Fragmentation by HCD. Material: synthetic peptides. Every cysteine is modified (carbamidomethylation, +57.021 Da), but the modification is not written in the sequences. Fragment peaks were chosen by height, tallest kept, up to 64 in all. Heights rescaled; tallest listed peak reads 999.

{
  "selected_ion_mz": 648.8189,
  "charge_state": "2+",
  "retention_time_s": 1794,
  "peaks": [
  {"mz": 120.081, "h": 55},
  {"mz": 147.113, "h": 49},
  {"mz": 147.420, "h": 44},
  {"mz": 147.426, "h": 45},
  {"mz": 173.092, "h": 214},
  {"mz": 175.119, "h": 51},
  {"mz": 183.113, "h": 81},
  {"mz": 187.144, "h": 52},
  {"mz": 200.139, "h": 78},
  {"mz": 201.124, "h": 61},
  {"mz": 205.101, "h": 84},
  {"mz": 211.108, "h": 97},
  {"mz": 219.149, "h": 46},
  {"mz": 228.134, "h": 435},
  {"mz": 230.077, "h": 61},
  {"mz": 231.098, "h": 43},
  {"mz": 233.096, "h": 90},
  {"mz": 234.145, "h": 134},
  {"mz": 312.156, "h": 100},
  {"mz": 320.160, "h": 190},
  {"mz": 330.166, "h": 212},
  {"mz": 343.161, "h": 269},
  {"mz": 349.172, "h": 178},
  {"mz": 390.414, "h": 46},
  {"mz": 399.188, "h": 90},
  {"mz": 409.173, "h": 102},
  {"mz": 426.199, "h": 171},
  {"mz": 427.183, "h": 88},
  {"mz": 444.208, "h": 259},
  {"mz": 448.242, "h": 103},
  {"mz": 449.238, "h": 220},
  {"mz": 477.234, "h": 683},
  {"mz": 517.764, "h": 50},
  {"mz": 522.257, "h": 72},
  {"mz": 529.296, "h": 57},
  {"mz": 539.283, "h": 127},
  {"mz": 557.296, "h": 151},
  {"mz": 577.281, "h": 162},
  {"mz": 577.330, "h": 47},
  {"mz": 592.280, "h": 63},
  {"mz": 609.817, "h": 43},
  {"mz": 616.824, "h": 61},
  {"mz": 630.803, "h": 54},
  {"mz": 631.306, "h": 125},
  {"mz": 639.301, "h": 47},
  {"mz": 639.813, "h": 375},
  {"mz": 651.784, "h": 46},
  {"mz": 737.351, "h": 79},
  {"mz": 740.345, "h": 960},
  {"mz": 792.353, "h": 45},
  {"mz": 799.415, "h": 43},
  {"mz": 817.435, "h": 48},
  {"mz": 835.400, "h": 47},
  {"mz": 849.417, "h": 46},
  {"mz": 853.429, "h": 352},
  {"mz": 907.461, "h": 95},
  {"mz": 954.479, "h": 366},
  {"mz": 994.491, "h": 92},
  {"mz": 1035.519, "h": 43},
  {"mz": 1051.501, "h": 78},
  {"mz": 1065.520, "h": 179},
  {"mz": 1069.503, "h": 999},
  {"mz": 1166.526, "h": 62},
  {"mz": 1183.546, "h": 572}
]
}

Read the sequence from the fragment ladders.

From precursor m/z 648.8189 and charge 2+, the neutral mass comes to 1295.623 Da.

Stepping through the y ions from the C-terminus, beginning from water plus a proton (19.018):
y1 147.113: +128.095 = K
y2 234.145: +87.032 = S
y3 349.172: +115.027 = D
y4 448.242: +99.070 = V
y5 577.281: +129.039 = E
y6 740.345: +163.064 = Y
y7 853.429: +113.084 = L/I
y8 954.479: +101.050 = T
y9 1069.503: +115.024 = D
y10 1183.546: +114.043 = N
What remains between the final y ion and the whole peptide (MH+)? 113.08 = L/I

b-ion ladder, read starting at the N-terminus, from a single proton (1.007):
b2 228.134: +227.127 = a gap that fits A + R, or L/I + N, or Q + V (order open)
b3 343.161: +115.027 = D
b4 444.208: +101.047 = T
b5 557.296: +113.088 = L/I

matched_peptide = INDTIYEVDSK; calculated_mass = 1295.625 Da. These steps cannot tell L from I.

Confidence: 99%
Peaks accounted for: 1069.503 (y(9)), 740.345 (y(6)), 1183.546 (y(10)), 228.134 (b(2)), 639.813 (prec-H2O^2), 954.479 (y(8)), 853.429 (y(7)), 343.161 (b(3)), 444.208 (b(4)), 330.166 (int. DTI), 349.172 (y(3)), 426.199 (b(4)-H2O), 577.281 (y(5)), 557.296 (b(5)), 234.145 (y(2)), 539.283 (b(5)-H2O), 448.242 (y(4)), 312.156 (int. DTI-H2O), 211.108 (b(2)-NH3), 427.183 (b(4)-NH3), 200.139 (a(2)), 1051.501 (y(9)-H2O), 592.280 (y(10)^2), 1166.526 (y(10)-NH3), 230.077 (int. ND), 529.296 (a(5)), 147.113 (y(1))